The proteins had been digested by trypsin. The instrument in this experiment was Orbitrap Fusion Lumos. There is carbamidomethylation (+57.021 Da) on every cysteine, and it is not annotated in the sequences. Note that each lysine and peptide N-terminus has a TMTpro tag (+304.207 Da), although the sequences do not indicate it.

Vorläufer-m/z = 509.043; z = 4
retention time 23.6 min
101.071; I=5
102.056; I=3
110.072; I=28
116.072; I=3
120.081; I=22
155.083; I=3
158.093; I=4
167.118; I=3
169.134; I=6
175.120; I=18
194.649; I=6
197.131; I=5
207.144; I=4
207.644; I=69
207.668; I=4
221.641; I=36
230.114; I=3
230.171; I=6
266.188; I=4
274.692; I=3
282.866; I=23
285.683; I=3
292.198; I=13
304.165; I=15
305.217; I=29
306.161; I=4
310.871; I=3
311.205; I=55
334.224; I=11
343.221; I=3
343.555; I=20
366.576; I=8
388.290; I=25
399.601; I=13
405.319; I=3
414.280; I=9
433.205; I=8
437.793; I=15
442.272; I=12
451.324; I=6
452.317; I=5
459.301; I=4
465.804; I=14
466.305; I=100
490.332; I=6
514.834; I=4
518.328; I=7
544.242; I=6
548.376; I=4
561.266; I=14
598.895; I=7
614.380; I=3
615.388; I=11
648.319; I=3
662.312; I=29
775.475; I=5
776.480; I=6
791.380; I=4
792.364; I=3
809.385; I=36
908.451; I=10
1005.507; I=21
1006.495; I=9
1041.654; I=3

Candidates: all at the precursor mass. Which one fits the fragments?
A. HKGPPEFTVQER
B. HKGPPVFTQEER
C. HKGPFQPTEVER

Choice B (HKGPPVFTQEER). Match counts for b and y ions: 12 for A, 16 for B and 11 for C.

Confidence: very high
Peak identities:
* 101.071 = immonium Q
* 102.056 = immonium E
* 110.072 = immonium H
* 120.081 = immonium F
* 155.083 = internal-GP
* 158.093 = y1-NH3
* 169.134 = internal-PV-CO
* 175.120 = y1
* 197.131 = internal-PV
* 221.641 = b1++
* 230.114 = internal-TQ
* 292.198 = b2+++
* 304.165 = y2
* 305.217 = whole tag
* 311.205 = b3+++
* 343.555 = b4+++
* 414.280 = a1
* 433.205 = y3
* 437.793 = b2++
* 442.272 = b1
* 466.305 = b3++
* 490.332 = internal-KG
* 514.834 = b4++
* 544.242 = y4-NH3
* 561.266 = y4
* 662.312 = y5
* 791.380 = y6-H2O
* 792.364 = y6-NH3
* 809.385 = y6
* 908.451 = y7
* 1005.507 = y8